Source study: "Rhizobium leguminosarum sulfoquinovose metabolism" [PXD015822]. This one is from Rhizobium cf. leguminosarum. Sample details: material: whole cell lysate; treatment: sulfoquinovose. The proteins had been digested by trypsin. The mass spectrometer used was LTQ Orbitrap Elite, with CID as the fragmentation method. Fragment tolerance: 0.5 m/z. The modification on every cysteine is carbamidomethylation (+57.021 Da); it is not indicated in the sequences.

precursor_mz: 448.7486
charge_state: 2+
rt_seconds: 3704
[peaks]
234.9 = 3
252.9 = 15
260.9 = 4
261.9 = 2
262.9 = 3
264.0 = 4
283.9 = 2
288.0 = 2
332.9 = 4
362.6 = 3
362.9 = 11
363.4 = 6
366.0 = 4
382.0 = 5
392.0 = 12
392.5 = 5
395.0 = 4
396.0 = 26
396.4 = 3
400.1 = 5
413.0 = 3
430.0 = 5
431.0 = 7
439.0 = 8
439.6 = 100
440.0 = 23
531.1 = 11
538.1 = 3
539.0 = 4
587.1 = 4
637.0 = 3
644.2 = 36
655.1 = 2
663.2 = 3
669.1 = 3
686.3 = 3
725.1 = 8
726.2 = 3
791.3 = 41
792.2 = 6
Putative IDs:
  KLSAMLFS (0.90)
PTMs: none; Elemental formula: C41H69N9O11S; Monoisotopic mass: 895.4837 Da; Precursor error: -1.2 ppm; Backbone bonds with an ion: 5 of 7; Order not shown by the fragments: K1-L2, S3-A4
Peaks accounted for: 234.9 [y2-H2O+], 252.9 [y2+], 366.0 [y3+], 382.0 [b4-H2O+], 396.0 [b7++], 400.1 [b4+], 439.6 [precursor-H2O++], 531.1 [b5+], 644.2 [b6+], 655.1 [y6+], 791.3 [b7+], 792.2 [b7+ isotope]